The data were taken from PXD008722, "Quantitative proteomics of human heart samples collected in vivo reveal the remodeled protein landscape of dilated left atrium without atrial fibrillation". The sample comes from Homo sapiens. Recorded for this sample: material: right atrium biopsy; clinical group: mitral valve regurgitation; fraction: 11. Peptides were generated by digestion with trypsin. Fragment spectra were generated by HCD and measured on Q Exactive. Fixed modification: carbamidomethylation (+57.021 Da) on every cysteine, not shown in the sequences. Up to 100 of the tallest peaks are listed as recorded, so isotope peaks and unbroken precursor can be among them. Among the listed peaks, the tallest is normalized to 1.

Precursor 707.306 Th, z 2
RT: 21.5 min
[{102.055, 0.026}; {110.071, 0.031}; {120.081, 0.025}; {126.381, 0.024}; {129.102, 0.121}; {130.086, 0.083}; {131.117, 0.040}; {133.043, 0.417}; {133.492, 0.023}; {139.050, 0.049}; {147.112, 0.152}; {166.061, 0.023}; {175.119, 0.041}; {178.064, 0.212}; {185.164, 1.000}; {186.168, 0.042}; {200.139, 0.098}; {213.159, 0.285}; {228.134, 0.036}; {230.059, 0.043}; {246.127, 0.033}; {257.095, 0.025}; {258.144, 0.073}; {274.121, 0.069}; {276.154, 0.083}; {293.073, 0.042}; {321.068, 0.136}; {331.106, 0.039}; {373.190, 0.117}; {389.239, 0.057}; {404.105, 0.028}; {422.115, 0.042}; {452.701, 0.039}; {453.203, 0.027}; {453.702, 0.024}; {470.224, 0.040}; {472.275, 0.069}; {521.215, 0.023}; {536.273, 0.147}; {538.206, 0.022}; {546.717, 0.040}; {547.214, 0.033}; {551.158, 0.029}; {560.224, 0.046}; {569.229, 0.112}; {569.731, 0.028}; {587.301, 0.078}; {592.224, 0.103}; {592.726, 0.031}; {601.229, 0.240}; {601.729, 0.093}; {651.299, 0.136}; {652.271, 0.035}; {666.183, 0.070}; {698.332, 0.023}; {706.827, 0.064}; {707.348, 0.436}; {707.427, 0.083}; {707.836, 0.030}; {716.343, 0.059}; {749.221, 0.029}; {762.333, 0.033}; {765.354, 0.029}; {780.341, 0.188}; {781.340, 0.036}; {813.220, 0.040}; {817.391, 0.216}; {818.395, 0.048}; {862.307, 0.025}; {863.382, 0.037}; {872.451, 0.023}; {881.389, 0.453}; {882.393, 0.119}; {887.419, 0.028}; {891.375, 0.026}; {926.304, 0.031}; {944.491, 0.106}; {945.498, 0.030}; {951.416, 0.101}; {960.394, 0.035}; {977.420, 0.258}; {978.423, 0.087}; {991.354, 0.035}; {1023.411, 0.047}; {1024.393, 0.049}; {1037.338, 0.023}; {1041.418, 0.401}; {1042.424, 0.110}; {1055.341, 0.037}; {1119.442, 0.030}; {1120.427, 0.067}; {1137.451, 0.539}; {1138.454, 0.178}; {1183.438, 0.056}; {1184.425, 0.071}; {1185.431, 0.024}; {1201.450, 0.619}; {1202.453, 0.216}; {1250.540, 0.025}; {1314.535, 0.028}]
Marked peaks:
imm. E: 102.055
y1-H2O: 129.102
y1-NH3: 130.086
imm. C(cam): 133.043
y1: 147.112
a2: 185.164
a2 M+1: 186.168
b2: 213.159
int(IC-CO): 246.127
y2-H2O: 258.144
int(IC): 274.121
y2: 276.154
int(CC-CO): 293.073
int(CC): 321.068
b3: 373.190
y3: 389.239
int(CCT-H2O): 404.105
int(CCT): 422.115
y4-CH4SO: 472.275
y8²⁺: 521.215
y4: 536.273
int(CCTE): 551.158
y9-CH4SO²⁺: 569.229
y9-CH4SO²⁺ M+1: 569.731
y5-CH4SO: 587.301
y9-H2O²⁺: 592.224
y9-H2O²⁺ M+1: 592.726
y9²⁺: 601.229
y9²⁺ M+1: 601.729
y5: 651.299
y6-CH4SO: 716.343
y6-H2O: 762.333
y6: 780.341
y6 M+1: 781.340
y7-CH4SO: 817.391
y7-CH4SO M+1: 818.395
y7-H2O: 863.382
y7: 881.389
y7 M+1: 882.393
y8-CH4SO: 977.420
y8-CH4SO M+1: 978.423
y8-H2O: 1023.411
y8-NH3: 1024.393
y8: 1041.418
y8 M+1: 1042.424
y9-CH4SO: 1137.451
y9-CH4SO M+1: 1138.454
y9-H2O: 1183.438
y9-NH3: 1184.425
y9-NH3 M+1: 1185.431
y9: 1201.450
y9 M+1: 1202.453
y10-CH4SO: 1250.540
y10: 1314.535
What it could be: {"VICCTEDM(ox)LEK": "near certain, 99%"}
Mods: oxidation on M8
Bond coverage: 10 of 10
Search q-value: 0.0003
From protein: Methylthioribose-1-phosphate isomerase (MRI1, Q9BV20)
Residues: 125-135
Taxon: Homo sapiens
Neutral mass: 1412.597 Da
Stretches of unproven order: none